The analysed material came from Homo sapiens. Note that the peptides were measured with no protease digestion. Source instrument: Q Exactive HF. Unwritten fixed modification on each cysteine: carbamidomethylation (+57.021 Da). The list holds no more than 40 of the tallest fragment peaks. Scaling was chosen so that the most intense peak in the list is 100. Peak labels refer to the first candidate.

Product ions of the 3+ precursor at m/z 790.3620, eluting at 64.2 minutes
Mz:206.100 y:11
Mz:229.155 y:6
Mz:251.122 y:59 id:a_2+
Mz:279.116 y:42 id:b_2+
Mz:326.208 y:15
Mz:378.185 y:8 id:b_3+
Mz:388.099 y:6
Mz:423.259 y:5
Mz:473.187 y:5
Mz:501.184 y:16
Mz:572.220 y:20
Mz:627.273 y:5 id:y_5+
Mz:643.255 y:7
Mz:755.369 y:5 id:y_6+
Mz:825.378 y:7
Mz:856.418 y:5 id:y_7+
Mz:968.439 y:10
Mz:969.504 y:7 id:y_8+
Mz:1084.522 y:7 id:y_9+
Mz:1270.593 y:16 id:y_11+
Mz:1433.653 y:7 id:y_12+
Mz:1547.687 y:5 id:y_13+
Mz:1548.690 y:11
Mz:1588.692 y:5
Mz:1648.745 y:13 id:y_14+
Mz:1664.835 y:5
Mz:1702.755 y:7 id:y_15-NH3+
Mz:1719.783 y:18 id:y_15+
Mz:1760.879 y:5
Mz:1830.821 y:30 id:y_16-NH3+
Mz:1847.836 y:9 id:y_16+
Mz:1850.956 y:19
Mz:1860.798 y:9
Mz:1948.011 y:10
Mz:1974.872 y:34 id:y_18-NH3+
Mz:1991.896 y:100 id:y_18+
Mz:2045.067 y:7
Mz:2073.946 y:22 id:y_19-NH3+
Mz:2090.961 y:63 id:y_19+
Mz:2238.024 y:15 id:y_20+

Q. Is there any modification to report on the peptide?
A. Modifications to report: none.

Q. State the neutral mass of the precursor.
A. Take the m/z, subtract 1.00728, multiply what remains by 3, and you get 2368.064 Da.

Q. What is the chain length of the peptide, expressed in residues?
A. Residue count: 21.

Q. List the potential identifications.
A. MFVGSQATNYGEDLTKNHDEL, high, 99%

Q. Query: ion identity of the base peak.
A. m/z 1991.896 corresponds to y_18+, i.e. the last 18 residues (GSQATNYGEDLTKNHDEL), charge 1+.